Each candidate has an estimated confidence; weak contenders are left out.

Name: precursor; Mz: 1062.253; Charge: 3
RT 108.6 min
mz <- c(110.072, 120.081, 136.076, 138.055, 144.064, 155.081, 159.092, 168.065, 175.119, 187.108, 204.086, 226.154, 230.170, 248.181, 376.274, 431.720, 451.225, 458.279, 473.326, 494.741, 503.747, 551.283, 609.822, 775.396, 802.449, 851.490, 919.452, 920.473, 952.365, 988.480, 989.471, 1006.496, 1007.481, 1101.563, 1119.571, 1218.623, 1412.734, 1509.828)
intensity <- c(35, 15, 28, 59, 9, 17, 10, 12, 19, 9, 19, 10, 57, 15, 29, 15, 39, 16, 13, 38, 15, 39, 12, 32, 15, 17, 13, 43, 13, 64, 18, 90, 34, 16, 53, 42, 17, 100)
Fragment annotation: imm Y 136.08, PG internal 155.08, y1 175.12, VS internal 187.11, tag ion 230.17, b2 458.28, b5 775.40, y7 851.49, b7 919.45, b8-H2O 988.48, b8 1006.50, b9-H2O 1101.56, b9 1119.57, b10 1218.62, y13 1509.83
What it could be:
* [TMT6plex]-EVTSESGSIVVSGLTPGVEYIYTISVLR, probability 0.90
Theoretical neutral mass: 3183.7118 Da
Intensity explained: 52%
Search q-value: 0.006
Species: Felis catus
Observed mass: 3183.737 Da
Stretches of unproven order: E1-V2, T3-E5, S6-G7, V11-T15, P16-I21, Y22-L27

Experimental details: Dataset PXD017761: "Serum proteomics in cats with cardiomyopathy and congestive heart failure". The biological source of the sample is Felis catus. Conditions of this sample: material: serum. Protease for the digest: trypsin. The instrument used was Q Exactive.